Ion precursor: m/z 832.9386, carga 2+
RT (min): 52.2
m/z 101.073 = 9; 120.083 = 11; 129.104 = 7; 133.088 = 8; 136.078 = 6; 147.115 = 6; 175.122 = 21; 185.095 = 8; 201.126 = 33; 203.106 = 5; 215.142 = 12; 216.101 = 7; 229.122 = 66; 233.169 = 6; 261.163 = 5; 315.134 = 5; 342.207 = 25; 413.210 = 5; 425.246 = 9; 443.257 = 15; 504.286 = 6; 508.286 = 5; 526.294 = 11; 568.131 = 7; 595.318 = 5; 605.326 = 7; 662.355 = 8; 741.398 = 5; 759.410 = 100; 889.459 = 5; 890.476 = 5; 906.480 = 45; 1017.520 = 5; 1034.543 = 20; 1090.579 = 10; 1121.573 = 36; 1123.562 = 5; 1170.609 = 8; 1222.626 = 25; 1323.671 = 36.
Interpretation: DLITTSQFPGTTLDR (prob. 99%)
PTMs: none
Elemental formula: C72H117N19O26
Explained intensity: 84%
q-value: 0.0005
Observed mass: 1663.863 Da
Order not shown by the fragments: D1-L2, G10-T11, T12-D14
Matched peaks:
759.410  y7
229.122  b2
906.480  y8
1323.671  y12
1121.573  y10
201.126  a2
1222.626  y11
342.207  b3
175.122  y1
1034.543  y9
443.257  b4
215.142  internal IT
526.294  b5-H2O
120.083  imm. F
425.246  b4-H2O
101.073  imm. Q
662.355  y6
185.095  internal TT-H2O
216.101  internal SQ
504.286  y4
203.106  internal TT
1017.520  y9-NH3
741.398  y7-H2O
889.459  y8-NH3

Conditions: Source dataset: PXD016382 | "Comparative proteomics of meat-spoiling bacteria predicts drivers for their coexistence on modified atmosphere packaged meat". Protein digestion was performed with trypsin. Acquisition: HCD on Q Exactive HF-X.